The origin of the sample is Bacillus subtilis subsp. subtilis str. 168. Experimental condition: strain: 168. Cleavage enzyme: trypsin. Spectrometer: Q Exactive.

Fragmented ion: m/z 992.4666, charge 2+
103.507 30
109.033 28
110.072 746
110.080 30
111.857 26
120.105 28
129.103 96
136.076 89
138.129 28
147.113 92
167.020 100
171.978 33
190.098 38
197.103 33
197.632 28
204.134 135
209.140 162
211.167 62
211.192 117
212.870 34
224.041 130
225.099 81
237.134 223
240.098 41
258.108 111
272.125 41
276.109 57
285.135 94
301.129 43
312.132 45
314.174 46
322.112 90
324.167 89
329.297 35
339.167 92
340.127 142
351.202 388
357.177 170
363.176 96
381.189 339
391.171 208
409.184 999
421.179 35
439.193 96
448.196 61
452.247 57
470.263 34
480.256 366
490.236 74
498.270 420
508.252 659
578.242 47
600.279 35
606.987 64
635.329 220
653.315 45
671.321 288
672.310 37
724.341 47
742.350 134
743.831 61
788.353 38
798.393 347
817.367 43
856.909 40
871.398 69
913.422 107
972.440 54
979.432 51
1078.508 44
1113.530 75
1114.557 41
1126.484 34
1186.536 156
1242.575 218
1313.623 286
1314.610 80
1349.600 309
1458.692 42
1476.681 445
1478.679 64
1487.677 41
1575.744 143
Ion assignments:
y1 147.113
y2 204.134
y3 351.202
y4 498.270
y5 635.329
y6 798.393
y7 913.422
y9 1113.530
y10 1242.575
y11 1313.623
y12 1476.681
y13 1575.744
y14++ 856.909
b3 272.125
b4 409.184
b5 508.252
b6 671.321
b7 742.350
b8 871.398
b9 972.440
b11 1186.536
b12 1349.600
b13++ 743.831
b14++ 817.367
y1-H2O 129.103
b4-H2O 391.171
b5-H2O 490.236
b7-H2O 724.341
a4 381.189
a5 480.256
int SH-CO 197.103
int HV-CO 209.140
int SH 225.099
int HV 237.134
int HF 285.135
int YH 301.129
int SSH 312.132
int SHV 324.167
int YHF 448.196
imm(H) 110.072
imm(Y) 136.076
Proposed peptides:
* PSSHVYAETVDYHFFGK | secure, 99%
PTMs: none; Molecular formula: C93H126N22O27; Precursor mass error: +1.2 ppm; Bond coverage: 14 of 16; Protein: Glycerol kinase (glpK, P18157); Species: Bacillus subtilis